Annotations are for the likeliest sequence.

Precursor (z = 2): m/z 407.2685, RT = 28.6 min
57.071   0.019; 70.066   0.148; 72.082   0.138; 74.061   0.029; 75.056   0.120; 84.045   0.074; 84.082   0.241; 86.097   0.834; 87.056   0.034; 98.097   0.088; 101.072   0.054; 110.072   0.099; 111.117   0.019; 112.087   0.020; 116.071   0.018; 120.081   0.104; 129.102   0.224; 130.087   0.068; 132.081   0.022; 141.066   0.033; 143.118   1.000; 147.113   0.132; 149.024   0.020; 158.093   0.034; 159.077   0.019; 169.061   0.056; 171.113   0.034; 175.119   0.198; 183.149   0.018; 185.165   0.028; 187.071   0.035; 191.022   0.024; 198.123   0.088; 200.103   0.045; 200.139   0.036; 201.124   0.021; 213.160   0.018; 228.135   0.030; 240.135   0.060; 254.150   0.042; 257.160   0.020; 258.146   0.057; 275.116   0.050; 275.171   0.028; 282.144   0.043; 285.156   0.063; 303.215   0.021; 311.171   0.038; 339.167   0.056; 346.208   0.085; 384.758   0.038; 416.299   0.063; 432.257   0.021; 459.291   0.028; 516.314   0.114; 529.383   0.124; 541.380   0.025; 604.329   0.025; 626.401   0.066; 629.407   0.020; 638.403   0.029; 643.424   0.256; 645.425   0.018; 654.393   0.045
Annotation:
| m/z | ion |
|---|---|
| 175.12 | y(1)+ |
| 416.30 | y(3)+ |
| 529.38 | y(4)+ |
| 643.42 | y(6)+ |
| 171.11 | b(1)+ |
| 228.14 | b(2)+ |
| 285.16 | b(3)+ |
| 158.09 | y(1)-NH3+ |
| 626.40 | y(6)-NH3+ |
| 143.12 | a(1)+ |
| 200.14 | a(2)+ |
| 257.16 | a(3)+ |
| 84.08 | immonium K-NH3 |
| 86.10 | immonium L/I |
| 112.09 | immonium R-NH3 |
Best hit: [Carbamidomethyl]-IGGIKLR (likely) or LNGIIRK (long shot) or LGNKLLR (long shot)
Neutral mass: 812.522 Da

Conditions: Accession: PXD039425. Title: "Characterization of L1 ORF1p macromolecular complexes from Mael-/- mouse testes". Taxon: Mus musculus. Digestion enzyme: trypsin. Which instrument and fragmentation? Q Exactive and HCD.